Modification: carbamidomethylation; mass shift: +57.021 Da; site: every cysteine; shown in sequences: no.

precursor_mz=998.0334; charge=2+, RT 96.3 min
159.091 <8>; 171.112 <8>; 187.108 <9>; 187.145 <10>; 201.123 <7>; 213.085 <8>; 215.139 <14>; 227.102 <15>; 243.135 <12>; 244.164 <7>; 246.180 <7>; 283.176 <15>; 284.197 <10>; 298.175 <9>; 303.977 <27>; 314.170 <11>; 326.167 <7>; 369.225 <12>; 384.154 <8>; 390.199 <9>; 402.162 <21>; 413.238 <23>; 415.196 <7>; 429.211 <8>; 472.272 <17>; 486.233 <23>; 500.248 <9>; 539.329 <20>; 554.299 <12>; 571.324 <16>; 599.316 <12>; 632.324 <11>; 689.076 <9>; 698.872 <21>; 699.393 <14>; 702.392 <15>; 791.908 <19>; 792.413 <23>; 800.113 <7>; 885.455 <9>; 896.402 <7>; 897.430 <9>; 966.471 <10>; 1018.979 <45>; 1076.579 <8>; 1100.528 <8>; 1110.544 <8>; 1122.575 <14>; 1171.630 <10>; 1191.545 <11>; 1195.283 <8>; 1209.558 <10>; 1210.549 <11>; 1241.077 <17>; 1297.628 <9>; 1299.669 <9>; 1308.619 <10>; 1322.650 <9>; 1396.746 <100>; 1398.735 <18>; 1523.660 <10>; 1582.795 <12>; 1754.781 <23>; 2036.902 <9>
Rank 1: VAIEWPGANAQLLEIDQK - 90%
Chemical formula: C90H143N23O28; Monoisotopic mass: 1994.0473 Da; Precursor error: +2.5 ppm; Explained intensity: 36%; Backbone bonds with an ion: 8 of 17; Organism: Bos taurus; Order not fixed by the main ion series: V1-A2, G7-A8, N9-L13, E14-I15, D16-K18
Annotation: y3 at 390.199, y5 at 632.324, y10 at 1171.630, y12 at 1299.669, y13 at 1396.746, y13²⁺ at 698.872, y14 at 1582.795, y14²⁺ at 791.908, b2 at 171.112, b3 at 284.197, b4 at 413.238, b5 at 599.316, a5 at 571.324, internal AIE at 314.170, internal IEW at 429.211, internal AIEW at 500.248, imm. W at 159.091, y14²⁺ M+1 at 792.413

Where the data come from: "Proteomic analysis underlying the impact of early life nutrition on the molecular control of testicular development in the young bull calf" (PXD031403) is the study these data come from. Sample species: Bos taurus. The enzyme used for digestion was trypsin. Acquisition: HCD on Q Exactive.